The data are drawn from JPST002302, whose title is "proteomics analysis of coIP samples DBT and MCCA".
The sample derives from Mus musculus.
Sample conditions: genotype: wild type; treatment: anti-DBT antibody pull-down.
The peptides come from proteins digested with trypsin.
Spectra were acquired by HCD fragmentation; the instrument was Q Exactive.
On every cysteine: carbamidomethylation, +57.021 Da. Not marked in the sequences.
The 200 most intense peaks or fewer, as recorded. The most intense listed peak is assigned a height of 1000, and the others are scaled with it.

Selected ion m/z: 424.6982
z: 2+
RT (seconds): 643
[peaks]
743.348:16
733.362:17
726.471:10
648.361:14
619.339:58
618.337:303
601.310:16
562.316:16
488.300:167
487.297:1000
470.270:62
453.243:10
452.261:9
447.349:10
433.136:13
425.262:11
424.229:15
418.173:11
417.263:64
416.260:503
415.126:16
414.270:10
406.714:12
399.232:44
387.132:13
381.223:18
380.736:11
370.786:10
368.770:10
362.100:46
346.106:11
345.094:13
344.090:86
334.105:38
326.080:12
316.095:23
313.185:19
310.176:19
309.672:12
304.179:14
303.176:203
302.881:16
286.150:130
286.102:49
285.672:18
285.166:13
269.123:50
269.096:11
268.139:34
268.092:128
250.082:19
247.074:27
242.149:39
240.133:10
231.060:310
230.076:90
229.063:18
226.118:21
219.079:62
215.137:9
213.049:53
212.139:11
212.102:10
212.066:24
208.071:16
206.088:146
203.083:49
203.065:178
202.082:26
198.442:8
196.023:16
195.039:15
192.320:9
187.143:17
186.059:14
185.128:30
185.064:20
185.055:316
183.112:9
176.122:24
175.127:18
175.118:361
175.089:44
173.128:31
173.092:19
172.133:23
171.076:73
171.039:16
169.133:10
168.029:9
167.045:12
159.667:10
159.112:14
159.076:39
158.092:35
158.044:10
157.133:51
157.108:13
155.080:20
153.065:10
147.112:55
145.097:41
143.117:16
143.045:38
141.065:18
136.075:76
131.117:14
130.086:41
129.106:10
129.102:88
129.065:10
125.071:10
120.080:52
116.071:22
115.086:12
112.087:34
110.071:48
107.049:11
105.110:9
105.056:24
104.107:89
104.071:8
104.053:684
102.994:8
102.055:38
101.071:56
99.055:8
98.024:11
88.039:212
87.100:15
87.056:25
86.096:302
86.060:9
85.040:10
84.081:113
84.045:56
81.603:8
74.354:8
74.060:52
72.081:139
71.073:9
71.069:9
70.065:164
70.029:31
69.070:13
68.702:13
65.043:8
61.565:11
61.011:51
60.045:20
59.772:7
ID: DN(+0.98)MALQR (prob. 99%)
Chemical formula: C33H57N11O13S; Calculated monoisotopic mass: 847.3858 Da; Mass error: -4.7 ppm; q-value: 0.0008; Organism: Mus musculus
Assignments: 84.045 = imm(Q-NH3), 86.096 = imm(L/I), 87.100 = imm(L/I) iso1, 88.039 = a1, 101.071 = imm(Q), 104.053 = imm(M), 105.056 = imm(M) iso1, 112.087 = imm(R-NH3), 157.108 = y1-H2O, 157.133 = int AL-CO, 158.092 = y1-NH3, 175.089 = int MA-CO, 175.118 = y1, 176.122 = y1 iso1, 185.128 = int AL, 203.065 = a2, 203.083 = int MA, 213.049 = b2-H2O, 219.079 = int N(+0.98)M-CO, 231.060 = b2, 242.149 = int LQ, 247.074 = int N(+0.98)M, 285.166 = y2-H2O, 286.150 = y2-NH3, 303.176 = y2, 304.179 = y2 iso1, 309.672 = y5++, 313.185 = int ALQ, 334.105 = a3, 344.090 = b3-H2O, 345.094 = b3-H2O iso1, 362.100 = b3, 399.232 = y3-NH3, 415.126 = b4-H2O, 416.260 = y3, 417.263 = y3 iso1, 433.136 = b4, 470.270 = y4-NH3, 487.297 = y4, 488.300 = y4 iso1, 601.310 = y5-NH3, 618.337 = y5, 619.339 = y5 iso1, 733.362 = y6